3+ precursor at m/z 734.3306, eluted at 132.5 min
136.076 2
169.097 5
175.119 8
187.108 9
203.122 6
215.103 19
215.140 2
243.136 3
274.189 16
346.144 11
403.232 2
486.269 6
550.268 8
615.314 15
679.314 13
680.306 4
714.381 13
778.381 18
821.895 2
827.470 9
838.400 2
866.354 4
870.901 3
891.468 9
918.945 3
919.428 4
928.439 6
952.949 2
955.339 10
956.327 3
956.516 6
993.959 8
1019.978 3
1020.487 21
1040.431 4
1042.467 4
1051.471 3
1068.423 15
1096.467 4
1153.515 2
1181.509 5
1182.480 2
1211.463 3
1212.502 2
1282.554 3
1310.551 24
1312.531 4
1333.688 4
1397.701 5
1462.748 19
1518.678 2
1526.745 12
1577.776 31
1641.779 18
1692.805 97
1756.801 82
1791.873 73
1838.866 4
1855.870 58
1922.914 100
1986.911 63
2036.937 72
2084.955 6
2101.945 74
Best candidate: VDMVDDEELLELVEMEVR plus a potassium ion in place of a proton (+37.956 Da), site not determined 0.90
Protein: Elongation factor Tu (tuf, P64028)
Location: 138-155
Species: Staphylococcus aureus
Assignments:
- y1, 175.119
- y2, 274.189
- y3, 403.232
- y8, 1042.467
- y11, 1397.701
- y12, 1526.745
- y13, 1641.779
- y14, 1756.801
- y15, 1855.870
- y15++, 928.439
- y16, 1986.911
- y16++, 993.959
- y17, 2101.945
- y17++, 1051.471
- b2, 215.103
- b3, 346.144
- y15-NH3, 1838.866
- y15-H2O++, 919.428
- a2, 187.108

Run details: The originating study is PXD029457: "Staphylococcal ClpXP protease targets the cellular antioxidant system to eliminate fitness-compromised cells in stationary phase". The specimen is from Staphylococcus aureus. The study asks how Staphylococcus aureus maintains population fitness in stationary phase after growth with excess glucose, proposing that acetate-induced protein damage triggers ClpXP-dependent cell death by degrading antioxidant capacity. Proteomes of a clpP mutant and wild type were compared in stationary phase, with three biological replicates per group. For digestion, trypsin was used. The peptides were measured on Orbitrap Fusion Lumos.